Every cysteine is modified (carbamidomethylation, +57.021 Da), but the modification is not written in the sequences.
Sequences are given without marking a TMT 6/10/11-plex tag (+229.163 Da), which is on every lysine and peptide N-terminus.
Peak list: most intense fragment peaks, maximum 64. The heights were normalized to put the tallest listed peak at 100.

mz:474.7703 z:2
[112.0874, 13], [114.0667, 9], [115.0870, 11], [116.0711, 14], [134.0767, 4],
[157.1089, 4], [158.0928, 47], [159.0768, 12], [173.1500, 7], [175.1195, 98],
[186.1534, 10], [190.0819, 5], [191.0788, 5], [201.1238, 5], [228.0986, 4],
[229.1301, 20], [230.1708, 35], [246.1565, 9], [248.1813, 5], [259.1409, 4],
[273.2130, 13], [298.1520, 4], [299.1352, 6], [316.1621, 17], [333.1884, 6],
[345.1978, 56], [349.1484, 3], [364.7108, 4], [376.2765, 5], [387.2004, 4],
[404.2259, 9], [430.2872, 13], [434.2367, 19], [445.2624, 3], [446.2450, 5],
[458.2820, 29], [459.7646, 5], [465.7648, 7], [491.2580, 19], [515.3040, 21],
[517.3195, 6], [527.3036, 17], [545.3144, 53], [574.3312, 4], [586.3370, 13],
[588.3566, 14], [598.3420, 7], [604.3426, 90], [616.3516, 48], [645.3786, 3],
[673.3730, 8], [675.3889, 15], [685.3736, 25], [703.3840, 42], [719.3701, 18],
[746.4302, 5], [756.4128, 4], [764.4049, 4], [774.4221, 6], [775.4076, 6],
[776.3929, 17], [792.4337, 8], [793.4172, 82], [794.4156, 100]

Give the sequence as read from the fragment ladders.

A neutral mass of 947.526 Da follows from the precursor at m/z 474.7703 with charge 2+.

y fragments, read from the C-terminus, starting with one water and one proton (19.018):
y1 175.1195: +156.1017 = R
y2 246.1565: +71.0370 = A
y3 333.1884: +87.0319 = S
y4 404.2259: +71.0375 = A
y5 491.2580: +87.0321 = S
y6 604.3426: +113.0846 = L/I
From: last y ion; to: whole peptide (MH+); difference: 344.19 = a gap consistent with D, after taking off the terminal +229.16

b ladder as read from the N-terminus, with a proton (1.007) as the base:
b1 345.1978: +344.1905 = a gap consistent with D, after taking off the terminal +229.16
b2 458.2820: +113.0842 = L/I
b3 545.3144: +87.0324 = S
b4 616.3516: +71.0372 = A
b5 703.3840: +87.0324 = S
b6 774.4221: +71.0381 = A
From the final b ion to the full peptide (MH+, water subtracted): 156.10 = R

Sequence with mass gaps: [344.1905 Da]LSASAR. Leu and Ile weigh the same, so both are written L.

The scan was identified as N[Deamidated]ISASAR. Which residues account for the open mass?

344.1905 Da is [TMT6plex]-N[Deamidated], whose residues add up to 344.190.
Whole peptide: calculated 947.524 Da, measured 947.526.

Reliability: very strong
Fragment matches:
m/z 175.1195: y1
m/z 246.1565: y2
m/z 333.1884: y3
m/z 404.2259: y4
m/z 491.2580: y5
m/z 604.3426: y6
m/z 345.1978: b1
m/z 458.2820: b2
m/z 545.3144: b3
m/z 616.3516: b4
m/z 703.3840: b5
m/z 774.4221: b6
m/z 157.1089: y1-H2O
m/z 158.0928: y1-NH3
m/z 229.1301: y2-NH3
m/z 316.1621: y3-NH3
m/z 387.2004: y4-NH3
m/z 586.3370: y6-H2O
m/z 527.3036: b3-H2O
m/z 598.3420: b4-H2O
m/z 685.3736: b5-H2O
m/z 756.4128: b6-H2O
m/z 430.2872: a2
m/z 517.3195: a3
m/z 588.3566: a4
m/z 675.3889: a5
m/z 746.4302: a6
m/z 465.7648: precursor-H2O²⁺
m/z 159.0768: int. SA
m/z 201.1238: int. IS
m/z 112.0874: imm R-NH3
m/z 230.1708: cleaved tag